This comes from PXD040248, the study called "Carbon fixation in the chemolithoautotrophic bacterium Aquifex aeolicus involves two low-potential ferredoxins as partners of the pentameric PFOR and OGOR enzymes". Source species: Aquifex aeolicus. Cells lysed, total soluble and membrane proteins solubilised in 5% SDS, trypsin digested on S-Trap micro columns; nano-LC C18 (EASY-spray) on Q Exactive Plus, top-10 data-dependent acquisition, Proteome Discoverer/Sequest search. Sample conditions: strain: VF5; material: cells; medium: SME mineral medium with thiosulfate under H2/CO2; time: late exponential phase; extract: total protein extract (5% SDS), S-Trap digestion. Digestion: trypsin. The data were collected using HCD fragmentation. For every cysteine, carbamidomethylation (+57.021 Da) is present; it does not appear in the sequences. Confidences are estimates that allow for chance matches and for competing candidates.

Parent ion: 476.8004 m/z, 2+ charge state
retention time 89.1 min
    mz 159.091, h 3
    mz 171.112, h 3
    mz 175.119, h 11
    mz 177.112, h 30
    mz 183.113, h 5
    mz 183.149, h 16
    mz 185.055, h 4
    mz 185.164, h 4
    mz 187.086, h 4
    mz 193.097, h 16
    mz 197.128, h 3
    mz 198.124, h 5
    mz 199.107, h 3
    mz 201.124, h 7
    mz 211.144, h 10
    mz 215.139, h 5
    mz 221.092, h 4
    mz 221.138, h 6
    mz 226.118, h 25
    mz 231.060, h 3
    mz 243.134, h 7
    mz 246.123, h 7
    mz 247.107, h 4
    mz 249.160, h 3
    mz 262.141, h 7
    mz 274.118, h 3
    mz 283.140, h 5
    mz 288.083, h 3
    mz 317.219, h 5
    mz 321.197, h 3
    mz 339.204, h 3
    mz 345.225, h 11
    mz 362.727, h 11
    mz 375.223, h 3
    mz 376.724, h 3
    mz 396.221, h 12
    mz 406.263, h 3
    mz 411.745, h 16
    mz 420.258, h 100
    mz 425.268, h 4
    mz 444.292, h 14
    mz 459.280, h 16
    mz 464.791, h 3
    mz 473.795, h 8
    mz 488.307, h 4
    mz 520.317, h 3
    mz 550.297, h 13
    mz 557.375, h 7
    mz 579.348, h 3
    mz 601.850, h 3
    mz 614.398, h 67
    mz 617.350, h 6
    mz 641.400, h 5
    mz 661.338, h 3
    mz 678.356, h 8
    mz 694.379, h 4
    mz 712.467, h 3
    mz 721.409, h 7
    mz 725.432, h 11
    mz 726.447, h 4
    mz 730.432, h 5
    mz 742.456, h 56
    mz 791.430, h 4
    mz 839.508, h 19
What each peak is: y1 175.119, y3 345.225, y4 444.292, y5 557.375, y6 614.398, y7 742.456, y8 839.508, y8++ 420.258, b2 211.144, b3 339.204, b4 396.221, y7-NH3 725.432, y8-NH3++ 411.745, a2 183.149, int. GI 171.112, int. PQ-CO 198.124, int. PQ 226.118, int. PQG 283.140
Candidate: LPQGIVGLR
P(correct): 99%
Molecular formula: C43H77N13O11
Mass error: -0.3 ppm
Matched intensity: 60%
Backbone bonds with an ion: 7 of 8
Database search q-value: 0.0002
Protein match: Cell division protein FtsA (ftsA, O66808)
Residues: 355-363
Species: Aquifex aeolicus
Stretches of unproven order: G7-L8